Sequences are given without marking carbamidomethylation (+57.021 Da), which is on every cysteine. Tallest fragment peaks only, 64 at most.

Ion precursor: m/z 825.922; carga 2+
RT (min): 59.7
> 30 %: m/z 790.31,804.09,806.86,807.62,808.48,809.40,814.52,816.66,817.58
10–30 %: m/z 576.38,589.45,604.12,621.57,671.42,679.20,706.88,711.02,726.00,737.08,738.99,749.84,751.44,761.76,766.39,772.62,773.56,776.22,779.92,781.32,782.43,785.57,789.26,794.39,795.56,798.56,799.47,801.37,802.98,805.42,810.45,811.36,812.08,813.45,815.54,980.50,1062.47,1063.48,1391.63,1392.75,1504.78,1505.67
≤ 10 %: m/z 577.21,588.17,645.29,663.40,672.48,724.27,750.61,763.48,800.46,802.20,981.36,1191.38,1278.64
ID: AIRTGGDEFDESIIK (99%)
Modifications: none; Theoretical neutral mass: 1649.8261 Da; Bonds covered: 7 of 14; Taxon: Borreliella burgdorferi; Observed mass: 1649.829 Da; Order not fixed by the main ion series: I2-D7, E8-D10
Annotation: y5 at 589.45 | b7 at 671.42 | b7 M+1 at 672.48 | y14²⁺ at 790.31 | precursor-H2O²⁺ at 816.66 | y8 at 980.50 | y8 M+1 at 981.36 | b10 at 1062.47 | b10 M+1 at 1063.48 | b11 at 1191.38 | b12 at 1278.64 | b13 at 1391.63 | b13 M+1 at 1392.75 | b14 at 1504.78 | b14 M+1 at 1505.67

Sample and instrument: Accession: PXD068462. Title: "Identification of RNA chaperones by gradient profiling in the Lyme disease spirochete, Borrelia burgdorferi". Sampled organism(s): Borreliella burgdorferi. Sample conditions: run type: fraction series; strain: B31-5A4; material: cell lysate; medium: BSK-II medium; extract: glycerol gradient 10-40% fraction; fraction: fraction 7. Digestion: trypsin. Fragmentation was carried out by CID, with LTQ Orbitrap Velos as the instrument. MS2 resolution: low (0.5 m/z tolerance).